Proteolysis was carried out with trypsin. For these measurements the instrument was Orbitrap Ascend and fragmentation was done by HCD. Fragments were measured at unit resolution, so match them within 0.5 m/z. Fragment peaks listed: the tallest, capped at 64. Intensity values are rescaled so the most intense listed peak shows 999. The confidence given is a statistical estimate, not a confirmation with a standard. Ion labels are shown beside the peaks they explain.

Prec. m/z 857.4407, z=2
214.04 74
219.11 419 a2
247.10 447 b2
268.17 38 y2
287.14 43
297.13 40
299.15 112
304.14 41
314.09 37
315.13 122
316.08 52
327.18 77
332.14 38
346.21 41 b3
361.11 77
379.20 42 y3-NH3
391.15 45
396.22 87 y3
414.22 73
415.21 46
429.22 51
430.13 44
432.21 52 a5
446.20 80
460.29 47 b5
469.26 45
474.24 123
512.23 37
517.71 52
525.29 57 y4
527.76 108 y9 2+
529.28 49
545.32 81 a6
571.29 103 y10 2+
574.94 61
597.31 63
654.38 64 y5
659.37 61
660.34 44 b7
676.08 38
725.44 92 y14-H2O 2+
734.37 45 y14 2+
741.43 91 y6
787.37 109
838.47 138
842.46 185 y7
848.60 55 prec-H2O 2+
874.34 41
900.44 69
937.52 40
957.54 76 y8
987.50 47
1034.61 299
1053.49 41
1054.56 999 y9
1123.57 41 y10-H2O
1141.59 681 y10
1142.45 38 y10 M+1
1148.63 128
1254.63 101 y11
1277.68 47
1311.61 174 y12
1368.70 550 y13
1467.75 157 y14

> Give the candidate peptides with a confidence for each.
{"VFVGGLSPDTSEEQIK(+8.01)": 0.99}

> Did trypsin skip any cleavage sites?
There are none.

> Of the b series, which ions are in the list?
b2, b3, b5 and b7.

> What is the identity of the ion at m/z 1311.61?
The peak at m/z 1311.61 is the ion y12, which here means the last 12 residues (GLSPDTSEEQIK), charge 1+.

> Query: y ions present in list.
y2, y3, y4, y5, y6, y7, y8, y9, y10, y11, y12, y13 and y14.